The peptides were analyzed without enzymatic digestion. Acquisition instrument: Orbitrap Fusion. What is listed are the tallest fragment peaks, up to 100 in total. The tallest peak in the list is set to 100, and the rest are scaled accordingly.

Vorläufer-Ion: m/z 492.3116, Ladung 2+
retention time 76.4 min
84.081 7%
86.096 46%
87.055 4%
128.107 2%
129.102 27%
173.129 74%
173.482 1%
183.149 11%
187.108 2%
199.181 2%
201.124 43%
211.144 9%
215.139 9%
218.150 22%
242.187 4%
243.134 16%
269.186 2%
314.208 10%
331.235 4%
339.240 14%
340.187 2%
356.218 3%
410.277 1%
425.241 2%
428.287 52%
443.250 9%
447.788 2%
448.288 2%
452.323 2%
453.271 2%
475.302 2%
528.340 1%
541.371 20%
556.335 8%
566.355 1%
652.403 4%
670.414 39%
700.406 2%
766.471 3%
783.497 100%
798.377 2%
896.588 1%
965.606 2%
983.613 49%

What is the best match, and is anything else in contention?
  SLIEIPLKA (99%)

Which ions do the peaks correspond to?
218.150 = y2, 331.235 = y3, 428.287 = y4, 541.371 = y5, 670.414 = y6, 783.497 = y7, 896.588 = y8, 201.124 = b2, 314.208 = b3, 443.250 = b4, 556.335 = b5, 766.471 = b7, 447.788 = b8++, 410.277 = y4-H2O, 652.403 = y6-H2O, 425.241 = b4-H2O, 173.129 = a2, 528.340 = a5, 983.613 = precursor, 183.149 = IP-CO internal, 211.144 = IP internal, 215.139 = IE-CO internal, 242.187 = LK internal, 243.134 = IE internal, 339.240 = PLK internal, 340.187 = EIP internal, 356.218 = LIE internal, 452.323 = IPLK internal, 453.271 = IEIP internal, 84.081 = Imm-K-NH3, 86.096 = Imm-L/I

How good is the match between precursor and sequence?
With a calculated m/z of 492.3104, the error comes to +2.4 ppm.

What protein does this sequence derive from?
Helicase-like transcription factor (HLTF, Q14527), residues 865 to 873.

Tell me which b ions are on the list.
b2, b3, b4, b5, b7 and b8.

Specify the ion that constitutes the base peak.
Peak m/z 783.497 -> y7: the last 7 residues (IEIPLKA), charge 1+.